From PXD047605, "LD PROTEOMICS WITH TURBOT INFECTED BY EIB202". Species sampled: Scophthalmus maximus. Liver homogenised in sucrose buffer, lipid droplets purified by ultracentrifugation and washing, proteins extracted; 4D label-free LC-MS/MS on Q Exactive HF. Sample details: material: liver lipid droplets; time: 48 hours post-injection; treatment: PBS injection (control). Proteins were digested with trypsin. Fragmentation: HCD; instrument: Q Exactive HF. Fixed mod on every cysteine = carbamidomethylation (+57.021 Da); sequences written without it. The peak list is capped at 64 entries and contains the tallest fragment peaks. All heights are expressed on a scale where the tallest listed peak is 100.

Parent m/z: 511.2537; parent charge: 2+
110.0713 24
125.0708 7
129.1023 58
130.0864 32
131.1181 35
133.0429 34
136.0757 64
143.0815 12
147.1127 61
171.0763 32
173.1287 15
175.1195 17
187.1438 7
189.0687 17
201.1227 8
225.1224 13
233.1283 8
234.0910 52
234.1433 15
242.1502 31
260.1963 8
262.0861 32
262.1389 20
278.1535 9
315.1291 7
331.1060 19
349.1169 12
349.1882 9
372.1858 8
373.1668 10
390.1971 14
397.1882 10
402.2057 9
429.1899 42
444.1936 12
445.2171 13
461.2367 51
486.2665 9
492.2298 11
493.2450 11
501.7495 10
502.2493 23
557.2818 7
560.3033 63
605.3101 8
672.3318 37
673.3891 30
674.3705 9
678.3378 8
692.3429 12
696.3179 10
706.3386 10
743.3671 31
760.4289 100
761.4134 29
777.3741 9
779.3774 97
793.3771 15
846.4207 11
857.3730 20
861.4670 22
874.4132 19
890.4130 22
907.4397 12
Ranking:
1. CTSGLIQDK (80%)
2. CTSLGIQDK (15%)
Identified fragments under the best match:
129.1023	y1-H2O
130.0864	y1-NH3
133.0429	a1
147.1127	y1
234.0910	a2
262.0861	b2
262.1389	y2
331.1060	b3-H2O
349.1169	b3
372.1858	y3-H2O
373.1668	y3-NH3
390.1971	y3
502.2493	p-H2O++
673.3891	y6
760.4289	y7
857.3730	b8-H2O
861.4670	y8